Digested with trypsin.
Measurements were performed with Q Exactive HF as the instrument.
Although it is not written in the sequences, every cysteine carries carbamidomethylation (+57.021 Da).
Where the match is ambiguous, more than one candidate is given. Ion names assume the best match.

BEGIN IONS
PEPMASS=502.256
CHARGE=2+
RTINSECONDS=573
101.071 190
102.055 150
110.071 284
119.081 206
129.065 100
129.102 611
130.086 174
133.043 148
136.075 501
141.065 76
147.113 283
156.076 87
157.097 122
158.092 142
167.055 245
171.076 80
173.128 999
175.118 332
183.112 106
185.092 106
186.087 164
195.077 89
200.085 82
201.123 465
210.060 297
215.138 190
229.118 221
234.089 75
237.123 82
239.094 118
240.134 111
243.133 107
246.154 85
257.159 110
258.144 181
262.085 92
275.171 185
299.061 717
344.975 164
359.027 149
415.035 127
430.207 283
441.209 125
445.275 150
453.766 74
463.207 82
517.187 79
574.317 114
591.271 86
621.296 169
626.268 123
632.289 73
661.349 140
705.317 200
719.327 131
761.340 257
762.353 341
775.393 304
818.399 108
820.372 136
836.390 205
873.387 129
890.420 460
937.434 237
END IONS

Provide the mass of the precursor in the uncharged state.
By the relation M = (m/z − 1.00728) × 2, M is 1002.497 Da.

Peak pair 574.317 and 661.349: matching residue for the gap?
Delta = 87.032; match: serine (S) (residue mass 87.032).

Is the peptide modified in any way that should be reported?
No modification to report.

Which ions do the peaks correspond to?
y1	147.11
y2	275.17
y4	445.28
y5	574.32
y6	661.35
y7	775.39
y8	890.42
b2	229.12
y1-H2O	129.10
y1-NH3	130.09
y2-H2O	257.16
y2-NH3	258.14
y8-NH3	873.39
a2	201.12
imm. Q	101.07
imm. E	102.06

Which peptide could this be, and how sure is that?
IDNSEAVQK (almost certain, 99%)

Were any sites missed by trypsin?
Count: 0.

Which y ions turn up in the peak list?
y1, y2, y4, y5, y6, y7 and y8.

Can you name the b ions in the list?
b2.